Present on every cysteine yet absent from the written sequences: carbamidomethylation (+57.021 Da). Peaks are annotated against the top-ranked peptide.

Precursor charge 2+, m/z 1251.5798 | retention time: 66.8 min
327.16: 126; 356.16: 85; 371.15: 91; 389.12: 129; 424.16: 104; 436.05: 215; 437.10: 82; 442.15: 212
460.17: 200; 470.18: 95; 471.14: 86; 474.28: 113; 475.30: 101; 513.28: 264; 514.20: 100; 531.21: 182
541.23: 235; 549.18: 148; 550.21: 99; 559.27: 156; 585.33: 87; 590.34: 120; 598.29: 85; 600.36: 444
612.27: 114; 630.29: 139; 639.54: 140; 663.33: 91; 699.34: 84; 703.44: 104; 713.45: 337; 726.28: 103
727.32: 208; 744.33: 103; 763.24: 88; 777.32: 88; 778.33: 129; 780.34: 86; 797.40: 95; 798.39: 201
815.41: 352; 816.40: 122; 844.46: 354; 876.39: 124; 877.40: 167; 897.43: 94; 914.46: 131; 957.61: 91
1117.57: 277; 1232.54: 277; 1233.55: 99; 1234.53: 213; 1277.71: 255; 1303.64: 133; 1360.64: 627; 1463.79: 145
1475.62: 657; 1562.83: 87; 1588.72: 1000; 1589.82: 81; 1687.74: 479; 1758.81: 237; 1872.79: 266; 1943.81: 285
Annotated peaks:
513.28 → y5
600.36 → y6 +S
713.45 → y7 +L
844.46 → y8 +M
957.61 → y9 +I
1117.57 → y10 +C
1232.54 → y11 +D
1303.64 → y12 +A
1360.64 → y13 +G
1475.62 → y14 +D
1588.72 → y15 +L
1687.74 → y16 +V
1758.81 → y17 +A
1872.79 → y18 +N
1943.81 → y19 +A
460.17 → b5
559.27 → b6 +V
630.29 → b7 +A
744.33 → b8 +N
815.41 → b9 +A
914.46 → b10 +V
442.15 → b5-H2O
541.23 → b6-H2O
612.27 → b7-H2O
726.28 → b8-H2O
727.32 → b8-NH3
797.40 → b9-H2O
798.39 → b9-NH3
897.43 → b10-NH3
531.21 → a6
327.16 → b4-H2O or y3
514.20 → y5+i
816.40 → b9+i
1233.55 → y11+i
1589.82 → y15+i
Best candidate: AEGSDVANAVLDGADCIMLSGETAK[Label:13C(6)15N(2)] - 99%
Modified residues: a heavy SILAC label on K25; Molecular formula: C95[13C]6H168N26[15N]2O41S2; Error: -2.2 ppm; Matched intensity: 72%; Cleavages seen: 16 of 24; Organism: Homo sapiens; Observed mass: 2501.145 Da

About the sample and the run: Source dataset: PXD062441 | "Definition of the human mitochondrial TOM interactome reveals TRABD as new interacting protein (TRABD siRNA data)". The sample was obtained from Homo sapiens. Cleaved with trypsin. Precursors were fragmented using HCD; instrument: Orbitrap Ascend. Expect fragment mass errors of up to 0.5 m/z.